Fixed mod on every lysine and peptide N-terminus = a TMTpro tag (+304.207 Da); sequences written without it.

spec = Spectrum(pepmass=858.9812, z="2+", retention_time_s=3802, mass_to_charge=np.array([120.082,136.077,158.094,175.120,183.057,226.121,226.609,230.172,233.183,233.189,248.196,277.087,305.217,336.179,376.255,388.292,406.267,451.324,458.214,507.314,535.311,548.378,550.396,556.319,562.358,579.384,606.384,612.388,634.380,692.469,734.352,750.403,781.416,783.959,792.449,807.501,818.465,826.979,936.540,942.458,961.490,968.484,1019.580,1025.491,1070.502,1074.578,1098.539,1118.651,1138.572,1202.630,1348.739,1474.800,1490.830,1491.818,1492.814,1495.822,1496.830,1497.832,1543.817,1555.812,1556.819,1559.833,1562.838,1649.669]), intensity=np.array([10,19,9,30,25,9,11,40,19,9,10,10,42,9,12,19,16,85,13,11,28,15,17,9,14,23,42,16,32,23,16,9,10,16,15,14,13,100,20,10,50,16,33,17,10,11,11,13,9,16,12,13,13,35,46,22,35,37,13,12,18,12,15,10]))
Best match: TEVM[+15.9949]EDLQK
Confidence: 99%
Chemical formula: C61[13C]14H127N13[15N]4O25S
Calculated monoisotopic mass: 1715.9261 Da
Precursor mass error: +12.7 ppm
Cleavages seen: 8 of 8
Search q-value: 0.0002
Source protein: Serine/threonine-protein kinase SIK3 (Sik3, Q6P4S6)
Measured neutral mass: 1715.948 Da
Identified fragments:
451.32 → y1
579.38 → y2
692.47 → y3
807.50 → y4
936.54 → y5
406.27 → b1
535.31 → b2
634.38 → b3
781.42 → b4
1025.49 → b6
1138.57 → b7
562.36 → y2-NH3
1019.58 → y6-CH4SO
1118.65 → y7-CH4SO
961.49 → b6-CH4SO
1074.58 → b7-CH4SO
1202.63 → b8-CH4SO
507.31 → a2
606.38 → a3
826.98 → precursor-CH4SO^2+
305.22 → intact tag

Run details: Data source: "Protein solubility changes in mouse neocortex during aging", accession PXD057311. The sample was taken from Mus musculus. Conditions of this sample: run type: fraction series; material: neocortex; fraction: basic pH fraction 42. Proteins were proteolysed with trypsin. Acquisition: HCD on Orbitrap Exploris 480.